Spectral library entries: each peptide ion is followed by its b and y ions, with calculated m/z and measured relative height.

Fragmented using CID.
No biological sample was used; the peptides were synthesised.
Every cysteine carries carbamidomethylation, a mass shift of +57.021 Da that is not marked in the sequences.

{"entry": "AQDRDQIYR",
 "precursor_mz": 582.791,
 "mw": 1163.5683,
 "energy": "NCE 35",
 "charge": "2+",
 "peak_list": [[175.119, 130, "y1"], [200.103, 40, "b2"], [315.130, 20, "b3"], [338.182, 150, "y2"], [425.730, 999, "y6 2+"], [451.266, 100, "y3"], [471.231, 160, "b4"], [483.244, 90, "y7 2+"], [495.736, 20, "b8 2+"], [547.273, 40, "y8 2+"], [579.325, 20, "y4"], [586.258, 20, "b5"], [694.352, 160, "y5"], [714.317, 100, "b6"], [827.401, 270, "b7"], [990.464, 340, "b8"]]}

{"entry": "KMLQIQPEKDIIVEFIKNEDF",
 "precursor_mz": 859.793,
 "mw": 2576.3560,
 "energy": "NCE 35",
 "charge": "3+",
 "peak_list": [[281.113, 20, "y2"], [373.227, 10, "b3"], [484.765, 20, "b8 2+"], [524.199, 20, "y4"], [606.326, 70, "b10 2+"], [614.369, 70, "b5"], [652.294, 160, "y5"], [662.868, 80, "b11 2+"], [719.410, 160, "b12 2+"], [742.428, 200, "b6"], [765.378, 130, "y6"], [768.945, 260, "b13 2+"], [805.427, 999, "y13 2+"], [833.466, 220, "b14 2+"], [839.481, 10, "b7"], [907.000, 230, "b15 2+"], [912.446, 180, "y7"], [918.475, 70, "y15 2+"], [963.542, 360, "b16 2+"], [968.523, 50, "b8"], [1027.590, 110, "b17 2+"], [1039.046, 20, "y17 2+"], [1041.489, 180, "y8"], [1084.611, 60, "b18 2+"], [1096.618, 20, "b9"], [1140.557, 220, "y9"], [1149.132, 330, "b19 2+"], [1159.618, 50, "y19 2+"], [1206.646, 470, "b20 2+"], [1211.645, 10, "b10"], [1225.138, 90, "y20 2+"], [1253.641, 70, "y10"], [1324.729, 10, "b11"], [1366.725, 10, "y11"], [1437.813, 10, "b12"]]}

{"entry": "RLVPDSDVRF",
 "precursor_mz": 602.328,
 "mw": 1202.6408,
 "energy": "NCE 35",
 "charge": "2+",
 "peak_list": [[369.261, 30, "b3"], [421.256, 999, "y3"], [519.788, 90, "b9 2+"], [581.341, 200, "b5"], [623.315, 110, "y5"], [783.400, 999, "b7"], [835.394, 20, "y7"], [882.468, 20, "b8"], [1047.547, 10, "y9"]]}

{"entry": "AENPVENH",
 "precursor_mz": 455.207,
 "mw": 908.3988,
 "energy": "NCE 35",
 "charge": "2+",
 "peak_list": [[156.077, 40, "y1"], [201.087, 450, "b2"], [270.120, 40, "y2"], [298.145, 50, "y5 2+"], [315.130, 400, "b3"], [355.167, 859, "y6 2+"], [399.162, 110, "y3"], [412.183, 30, "b4"], [419.688, 90, "y7 2+"], [498.231, 40, "y4"], [511.251, 50, "b5"], [595.283, 999, "y5"], [640.294, 40, "b6"], [709.326, 869, "y6"], [754.337, 30, "b7"]]}

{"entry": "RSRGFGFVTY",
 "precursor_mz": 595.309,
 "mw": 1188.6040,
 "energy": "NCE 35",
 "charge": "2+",
 "peak_list": [[182.081, 209, "y1"], [244.140, 45, "b2"], [283.129, 879, "y2"], [302.669, 30, "b5 2+"], [331.180, 104, "b6 2+"], [382.197, 268, "y3"], [400.242, 134, "b3"], [404.714, 477, "b7 2+"], [454.248, 462, "b8 2+"], [457.263, 30, "b4"], [473.743, 89, "y8 2+"], [504.772, 999, "b9 2+"], [529.266, 30, "y4"], [586.287, 462, "y5"], [661.353, 45, "b6"], [733.356, 45, "y6"], [790.377, 45, "y7"], [808.421, 104, "b7"], [907.490, 75, "b8"], [946.478, 75, "y8"], [1008.537, 164, "b9"], [1033.510, 149, "y9"]]}

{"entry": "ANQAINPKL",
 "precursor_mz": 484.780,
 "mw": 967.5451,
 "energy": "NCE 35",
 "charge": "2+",
 "peak_list": [[186.087, 172, "b2"], [260.197, 69, "y2"], [314.146, 253, "b3"], [328.211, 23, "y6 2+"], [357.250, 919, "y3"], [385.183, 448, "b4"], [392.240, 368, "y7 2+"], [419.233, 287, "b8 2+"], [449.261, 207, "y8 2+"], [471.293, 999, "y4"], [498.267, 769, "b5"], [584.377, 471, "y5"], [612.310, 390, "b6"], [655.414, 505, "y6"], [709.363, 69, "b7"], [783.472, 402, "y7"], [837.458, 161, "b8"]]}

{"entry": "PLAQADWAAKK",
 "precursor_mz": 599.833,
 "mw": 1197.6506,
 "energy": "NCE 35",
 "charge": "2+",
 "peak_list": [[211.144, 214, "b2"], [275.208, 95, "y2"], [282.181, 190, "b3"], [302.184, 12, "y5 2+"], [346.245, 83, "y3"], [395.216, 36, "y7 2+"], [410.240, 214, "b4"], [417.282, 83, "y4"], [459.246, 48, "y8 2+"], [481.277, 166, "b5"], [494.764, 714, "y9 2+"], [526.780, 95, "b10 2+"], [551.306, 678, "y10 2+"], [603.361, 119, "y5"], [718.388, 321, "y6"], [782.383, 71, "b7"], [789.425, 619, "y7"], [853.420, 131, "b8"], [917.484, 392, "y8"], [924.457, 262, "b9"], [988.521, 999, "y9"], [1052.552, 274, "b10"], [1101.605, 107, "y10"]]}

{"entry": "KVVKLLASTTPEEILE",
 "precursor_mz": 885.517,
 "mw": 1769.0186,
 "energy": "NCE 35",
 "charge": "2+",
 "peak_list": [[261.145, 20, "y2"], [327.239, 20, "b3"], [374.229, 10, "y3"], [455.334, 30, "b4"], [503.271, 20, "y4"], [568.418, 80, "b5"], [569.863, 120, "b11 2+"], [632.314, 30, "y5"], [634.385, 10, "b12 2+"], [681.502, 230, "b6"], [698.906, 190, "b13 2+"], [722.401, 40, "y13 2+"], [729.367, 420, "y6"], [752.539, 370, "b7"], [755.448, 649, "b14 2+"], [771.935, 30, "y14 2+"], [811.990, 999, "b15 2+"], [821.469, 40, "y15 2+"], [830.414, 140, "y7"], [839.571, 120, "b8"], [931.462, 40, "y8"], [940.619, 140, "b9"], [1018.494, 140, "y9"], [1041.667, 410, "b10"], [1089.531, 100, "y10"], [1138.719, 20, "b11"], [1202.615, 60, "y11"], [1267.762, 60, "b12"], [1315.699, 30, "y12"], [1396.805, 110, "b13"], [1443.794, 30, "y13"], [1509.889, 60, "b14"], [1542.863, 20, "y14"], [1641.931, 20, "y15"]]}

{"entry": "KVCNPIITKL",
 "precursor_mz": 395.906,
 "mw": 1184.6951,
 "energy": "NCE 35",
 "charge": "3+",
 "peak_list": [[237.668, 30, "y4 2+"], [300.152, 210, "b5 2+"], [342.736, 999, "y6 2+"], [356.694, 410, "b6 2+"], [361.245, 50, "y3"], [413.236, 30, "b7 2+"], [474.329, 839, "y4"], [502.244, 100, "b4"], [527.807, 40, "b9 2+"], [599.297, 20, "b5"], [712.381, 20, "b6"]]}

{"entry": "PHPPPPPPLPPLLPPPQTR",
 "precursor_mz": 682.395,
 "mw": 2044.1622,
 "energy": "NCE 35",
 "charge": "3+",
 "peak_list": [[235.119, 20, "b2"], [299.669, 10, "y5 2+"], [312.169, 20, "b6 2+"], [348.195, 70, "y6 2+"], [360.695, 50, "b7 2+"], [404.737, 20, "y7 2+"], [409.221, 40, "b8 2+"], [465.763, 60, "b9 2+"], [501.278, 30, "y4"], [514.290, 80, "b10 2+"], [526.277, 10, "b5"], [558.332, 999, "y10 2+"], [562.816, 20, "b11 2+"], [598.331, 30, "y5"], [619.358, 100, "b12 2+"], [675.900, 100, "b13 2+"], [695.383, 509, "y6"], [724.427, 30, "b14 2+"], [808.468, 50, "y7"], [906.033, 80, "y17 2+"], [921.552, 20, "y8"], [930.520, 519, "b9"], [1018.604, 70, "y9"], [1115.657, 50, "y10"], [1350.793, 20, "b13"]]}

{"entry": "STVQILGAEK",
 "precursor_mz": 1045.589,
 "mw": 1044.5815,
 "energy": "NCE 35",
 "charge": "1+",
 "peak_list": [[347.193, 70, "y3"], [404.214, 679, "y4"], [416.214, 120, "b4"], [517.298, 999, "y5"], [529.298, 260, "b5"], [630.382, 539, "y6"], [642.382, 150, "b6"], [699.404, 180, "b7"], [758.441, 300, "y7"], [770.441, 370, "b8"], [857.509, 280, "y8"], [899.483, 300, "b9"], [958.557, 30, "y9"]]}

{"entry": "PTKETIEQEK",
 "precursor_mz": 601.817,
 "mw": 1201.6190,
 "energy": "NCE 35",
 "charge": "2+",
 "peak_list": [[199.108, 143, "b2"], [276.155, 107, "y2"], [327.203, 107, "b3"], [400.213, 71, "b7 2+"], [404.214, 178, "y3"], [438.719, 214, "y7 2+"], [456.245, 428, "b4"], [464.243, 36, "b8 2+"], [502.767, 999, "y8 2+"], [528.764, 500, "b9 2+"], [533.257, 214, "y4"], [553.290, 928, "y9 2+"], [557.293, 143, "b5"], [646.341, 178, "y5"], [670.377, 214, "b6"], [747.388, 785, "y6"], [799.420, 250, "b7"], [876.431, 892, "y7"], [927.478, 71, "b8"], [1004.526, 321, "y8"], [1056.521, 214, "b9"], [1105.573, 107, "y9"]]}

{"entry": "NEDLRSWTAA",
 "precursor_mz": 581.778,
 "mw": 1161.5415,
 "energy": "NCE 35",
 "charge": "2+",
 "peak_list": [[244.093, 120, "b2"], [262.140, 120, "y3"], [358.172, 10, "b6 2+"], [359.120, 410, "b3"], [448.219, 30, "y4"], [451.212, 60, "b7 2+"], [472.204, 130, "b4"], [501.736, 360, "b8 2+"], [524.757, 70, "y9 2+"], [535.251, 120, "y5"], [537.254, 999, "b9 2+"], [628.305, 190, "b5"], [691.352, 160, "y6"], [715.337, 90, "b6"], [804.436, 110, "y7"], [901.416, 350, "b7"], [919.463, 310, "y8"], [1002.464, 360, "b8"], [1073.501, 10, "b9"]]}